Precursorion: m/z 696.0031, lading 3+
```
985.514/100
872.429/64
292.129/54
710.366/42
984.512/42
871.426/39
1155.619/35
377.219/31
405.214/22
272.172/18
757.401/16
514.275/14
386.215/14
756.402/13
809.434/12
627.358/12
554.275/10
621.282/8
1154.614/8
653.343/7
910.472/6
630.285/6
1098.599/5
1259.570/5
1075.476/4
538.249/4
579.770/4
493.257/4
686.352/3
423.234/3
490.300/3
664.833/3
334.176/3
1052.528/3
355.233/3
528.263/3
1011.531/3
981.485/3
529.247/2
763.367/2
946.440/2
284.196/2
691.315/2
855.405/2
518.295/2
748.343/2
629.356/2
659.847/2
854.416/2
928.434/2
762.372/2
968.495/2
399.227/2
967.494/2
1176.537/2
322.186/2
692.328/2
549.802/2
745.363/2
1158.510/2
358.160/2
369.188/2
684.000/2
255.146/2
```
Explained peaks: 322.186 [y2], 405.214 [y7^2], 423.234 [y3], 528.263 [b4], 529.247 [b9-18^2], 538.249 [b9^2], 554.275 [y4], 579.770 [b10-18^2], 630.285 [b11-18^2], 653.343 [y5], 691.315 [b5], 710.366 [y6], 748.343 [b6], 809.434 [y7], 910.472 [y8], 928.434 [b8-18], 946.440 [b8], 1011.531 [y9], 1075.476 [b9], 1158.510 [b10-18], 1176.537 [b10], 1259.570 [b11-18]
Rank 1: IYNHYGPTETTVGVMTFR
Assignment confidence: 90%
Calculated mass: 2084.9990 Da
Matched intensity: 22%
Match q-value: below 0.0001
From protein: Non-ribosomal peptide synthase (MXAN_4598, Q1D3K7)
Stretches of unproven order: I1-H4, P7-T8, F17-R18

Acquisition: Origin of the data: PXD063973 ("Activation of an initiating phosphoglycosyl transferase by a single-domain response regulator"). organism=Myxococcus xanthus DK 1622. Sample details: strain: DK1622 background; material: cells. The enzyme used for digestion was trypsin. Mass spectrometer Orbitrap Exploris 480, fragmentation HCD.